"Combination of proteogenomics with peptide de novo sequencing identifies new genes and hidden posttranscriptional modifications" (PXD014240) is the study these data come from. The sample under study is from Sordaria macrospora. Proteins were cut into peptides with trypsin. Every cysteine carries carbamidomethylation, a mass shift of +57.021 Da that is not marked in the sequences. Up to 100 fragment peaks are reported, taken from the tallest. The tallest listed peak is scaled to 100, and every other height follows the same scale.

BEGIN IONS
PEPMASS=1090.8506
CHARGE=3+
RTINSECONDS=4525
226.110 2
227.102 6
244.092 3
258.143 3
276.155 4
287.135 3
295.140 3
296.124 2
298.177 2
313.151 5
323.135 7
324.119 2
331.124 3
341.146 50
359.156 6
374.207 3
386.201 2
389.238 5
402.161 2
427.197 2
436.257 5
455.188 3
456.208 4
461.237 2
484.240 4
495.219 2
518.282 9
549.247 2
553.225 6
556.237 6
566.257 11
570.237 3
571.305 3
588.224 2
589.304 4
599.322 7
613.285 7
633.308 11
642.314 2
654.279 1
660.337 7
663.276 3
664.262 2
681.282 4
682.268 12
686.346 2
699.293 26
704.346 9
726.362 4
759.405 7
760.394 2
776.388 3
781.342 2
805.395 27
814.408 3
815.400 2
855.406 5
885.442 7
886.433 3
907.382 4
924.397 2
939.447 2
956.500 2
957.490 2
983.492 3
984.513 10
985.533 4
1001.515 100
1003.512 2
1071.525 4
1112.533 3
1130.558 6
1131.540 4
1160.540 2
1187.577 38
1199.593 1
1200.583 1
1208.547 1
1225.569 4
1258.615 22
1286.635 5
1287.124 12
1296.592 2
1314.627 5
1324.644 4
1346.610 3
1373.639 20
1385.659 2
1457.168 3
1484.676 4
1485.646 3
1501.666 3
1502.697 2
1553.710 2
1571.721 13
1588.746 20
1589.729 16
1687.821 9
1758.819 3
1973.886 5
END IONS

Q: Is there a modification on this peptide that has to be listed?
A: Yes. On the peptide: acetylation on the N-terminus.

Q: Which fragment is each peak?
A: y2 276.155 | y3 389.238 | y4 518.282 | y5 633.308 | y6 704.346 | y7 805.395 | y9 1001.515 | y10 1130.558 | y11 1187.577 | y12 1258.615 | y13 1373.639 | y15 1588.746 | y17 1758.819 | y25^2 1286.635 | b3 359.156 | b4 456.208 | b6 699.293 | b9 924.397 | y2-H2O 258.143 | y9-H2O 983.492 | y10-H2O 1112.533 | y14-NH3 1484.676 | y15-NH3 1571.721 | y23-H2O^2 1200.583 | b2-H2O 227.102 | b3-H2O 341.146 | b5-NH3 553.225 | b6-H2O 681.282 | b6-NH3 682.268 | b9-NH3 907.382 | internal-NE 244.092 | internal-SQA 287.135 | internal-TNP-H2O 295.140 | internal-PVT 298.177 | internal-TNP 313.151 | internal-SQD 331.124 | internal-PLY 374.207 | internal-SQAV 386.201 | internal-SQDA 402.161 | internal-TNPN 427.197 | internal-PGAPL 436.257 | internal-NPNE 455.188 | internal-PLYS 461.237 | internal-PVTAD 484.240 | internal-PNEPG 495.219 | internal-PNEPGA 566.257 | internal-PGAPLY 599.322 | internal-PVTADE 613.285 | internal-PLYSQA 660.337

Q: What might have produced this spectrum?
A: [Acetyl]-TTNPNEPGAPLYSQAVSQDAGEPVTADEIEK (prob. 0.99)

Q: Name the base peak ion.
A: The ion y9 gives the peak at m/z 1001.515; it corresponds to the last 9 residues (PVTADEIEK), charge 1+.

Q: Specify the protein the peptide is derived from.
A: Uncharacterized protein (SMACR_01450, A0A8S8ZVA0), residues 2 to 32.

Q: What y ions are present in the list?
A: y2, y3, y4, y5, y6, y7, y9, y10, y11, y12, y13, y15, y17 and y25.